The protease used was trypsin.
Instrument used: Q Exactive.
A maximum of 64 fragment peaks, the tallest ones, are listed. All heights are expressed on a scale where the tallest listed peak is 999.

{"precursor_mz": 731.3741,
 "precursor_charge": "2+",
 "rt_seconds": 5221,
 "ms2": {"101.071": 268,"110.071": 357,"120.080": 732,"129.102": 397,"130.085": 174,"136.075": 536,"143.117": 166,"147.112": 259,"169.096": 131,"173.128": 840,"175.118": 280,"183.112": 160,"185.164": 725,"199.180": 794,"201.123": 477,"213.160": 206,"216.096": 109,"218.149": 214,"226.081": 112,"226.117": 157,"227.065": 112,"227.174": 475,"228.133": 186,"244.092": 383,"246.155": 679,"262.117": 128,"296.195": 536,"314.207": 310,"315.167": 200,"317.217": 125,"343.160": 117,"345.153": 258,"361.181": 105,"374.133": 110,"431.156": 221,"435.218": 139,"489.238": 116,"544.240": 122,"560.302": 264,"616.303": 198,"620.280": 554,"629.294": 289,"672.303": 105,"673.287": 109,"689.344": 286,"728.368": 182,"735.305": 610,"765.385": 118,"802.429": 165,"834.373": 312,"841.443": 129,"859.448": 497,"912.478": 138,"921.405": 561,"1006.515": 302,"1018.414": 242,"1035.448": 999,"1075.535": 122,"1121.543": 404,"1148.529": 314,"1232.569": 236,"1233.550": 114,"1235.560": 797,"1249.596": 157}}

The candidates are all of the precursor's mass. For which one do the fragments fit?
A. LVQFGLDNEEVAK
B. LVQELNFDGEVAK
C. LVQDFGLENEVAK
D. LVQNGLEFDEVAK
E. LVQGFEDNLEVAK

Option C. Match counts for b and y ions: 7 for A, 7 for B, 11 for C, 6 for D and 6 for E.

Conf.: probable, 90%
Marked peaks:
* 101.07 = immonium Q
* 120.08 = immonium F
* 129.10 = y1-H2O
* 130.09 = y1-NH3
* 147.11 = y1
* 185.16 = a2
* 201.12 = y2-NH3
* 213.16 = b2
* 218.15 = y2
* 317.22 = y3
* 343.16 = VQD internal
* 560.30 = y5
* 616.30 = y11-H2O^2
* 689.34 = y6
* 802.43 = y7
* 841.44 = y8-H2O
* 859.45 = y8
* 1006.52 = y9
* 1121.54 = y10
* 1232.57 = y11-NH3
* 1249.60 = y11